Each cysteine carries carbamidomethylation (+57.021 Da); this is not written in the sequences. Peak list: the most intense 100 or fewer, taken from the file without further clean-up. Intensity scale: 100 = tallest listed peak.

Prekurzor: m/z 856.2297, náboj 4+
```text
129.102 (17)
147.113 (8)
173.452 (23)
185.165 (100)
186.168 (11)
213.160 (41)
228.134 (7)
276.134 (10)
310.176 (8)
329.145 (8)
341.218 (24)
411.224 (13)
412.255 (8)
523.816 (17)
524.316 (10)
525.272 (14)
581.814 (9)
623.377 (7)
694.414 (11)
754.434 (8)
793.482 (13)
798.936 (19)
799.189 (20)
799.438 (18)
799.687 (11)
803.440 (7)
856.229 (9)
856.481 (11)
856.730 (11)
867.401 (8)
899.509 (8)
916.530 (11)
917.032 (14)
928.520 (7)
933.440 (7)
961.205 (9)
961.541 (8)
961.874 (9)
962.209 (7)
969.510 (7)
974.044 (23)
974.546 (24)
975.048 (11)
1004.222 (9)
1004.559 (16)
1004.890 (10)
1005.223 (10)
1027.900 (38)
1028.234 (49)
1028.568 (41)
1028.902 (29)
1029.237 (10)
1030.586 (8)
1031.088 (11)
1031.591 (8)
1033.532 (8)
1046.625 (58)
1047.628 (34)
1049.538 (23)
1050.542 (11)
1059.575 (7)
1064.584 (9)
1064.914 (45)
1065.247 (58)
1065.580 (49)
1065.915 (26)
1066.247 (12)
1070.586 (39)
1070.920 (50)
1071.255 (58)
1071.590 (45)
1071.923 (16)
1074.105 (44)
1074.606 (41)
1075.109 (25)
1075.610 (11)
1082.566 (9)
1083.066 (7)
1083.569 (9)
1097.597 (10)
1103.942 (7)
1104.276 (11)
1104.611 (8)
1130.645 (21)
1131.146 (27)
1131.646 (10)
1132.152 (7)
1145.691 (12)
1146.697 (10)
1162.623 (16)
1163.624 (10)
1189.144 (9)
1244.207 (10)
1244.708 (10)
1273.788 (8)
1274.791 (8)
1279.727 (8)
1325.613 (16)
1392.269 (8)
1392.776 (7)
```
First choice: LVQAEVSHANILSIDTEEAKKVPGVVAVLTYK (99%)
Mods: none
Formula: C154H257N39O48
Theoretical neutral mass: 3420.8868 Da
Matched intensity: 72%
Bonds covered: 21 of 31
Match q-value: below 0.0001
Taxon: Sulfurospirillum multivorans
Order not shown by the fragments: L1-V2, V6-H8, T16-K20, P23-V25, V28-L29
Assignments: 129.10 [y_1-H2O], 147.11 [y_1], 185.17 [a_2], 186.17 [a_2 isotope], 213.16 [b_2], 228.13 [internal-VQ], 310.18 [y_2], 329.15 [internal-QAE], 341.22 [b_3], 411.22 [y_3], 412.26 [b_4], 523.82 [y_10++], 524.32 [y_10++ isotope], 525.27 [b_10++], 581.81 [b_11++], 623.38 [y_5], 694.41 [y_6], 793.48 [y_7], 856.23 [parent++++], 856.48 [parent++++ isotope], 856.73 [parent++++ 2nd isotope], 916.53 [y_17++], 917.03 [y_17++ isotope], 961.21 [y_27+++], 961.54 [y_27+++ isotope], 961.87 [y_27+++ 2nd isotope], 962.21 [y_27+++ 3rd isotope], 974.04 [y_18++], 974.55 [y_18++ isotope], 975.05 [y_18++ 2nd isotope], 1004.22 [y_28+++], 1004.56 [y_28+++ isotope], 1004.89 [y_28+++ 2nd isotope], 1005.22 [y_28+++ 3rd isotope], 1027.90 [y_29+++], 1028.23 [y_29+++ isotope], 1028.57 [y_29+++ 2nd isotope], 1028.90 [y_29+++ 3rd isotope], 1030.59 [y_19++], 1031.09 [y_19++ isotope], 1031.59 [y_19++ 2nd isotope], 1046.63 [y_10], 1047.63 [y_10 isotope], 1049.54 [b_10], 1050.54 [b_10 isotope], 1070.59 [y_30+++], 1070.92 [y_30+++ isotope], 1071.26 [y_30+++ 2nd isotope], 1071.59 [y_30+++ 3rd isotope], 1074.11 [y_20++], 1074.61 [y_20++ isotope], 1075.11 [y_20++ 2nd isotope], 1075.61 [y_20++ 3rd isotope], 1130.65 [y_21++], 1131.15 [y_21++ isotope], 1131.65 [y_21++ 2nd isotope], 1132.15 [y_21++ 3rd isotope], 1145.69 [y_11], 1146.70 [y_11 isotope], 1162.62 [b_11], 1163.62 [b_11 isotope], 1244.21 [y_23++], 1244.71 [y_23++ isotope], 1273.79 [y_12], 1274.79 [y_12 isotope], 1279.73 [y_24++]

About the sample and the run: Organisms in this study: Sulfurospirillum multivorans and Sulfurospirillum cavolei NBRC 109482. Cells lysed by bead mill; crude extract run briefly into SDS gel, band excised, reduced, alkylated, trypsin digested, ZipTip desalted; nano-LC C18 90 min gradient, Orbitrap Fusion DDA with HCD. Recorded for this sample: material: cells; extract: crude extract, short SDS gel cleanup. The protease here was trypsin. The measurements used Orbitrap Fusion as the mass spectrometer and HCD for fragmentation.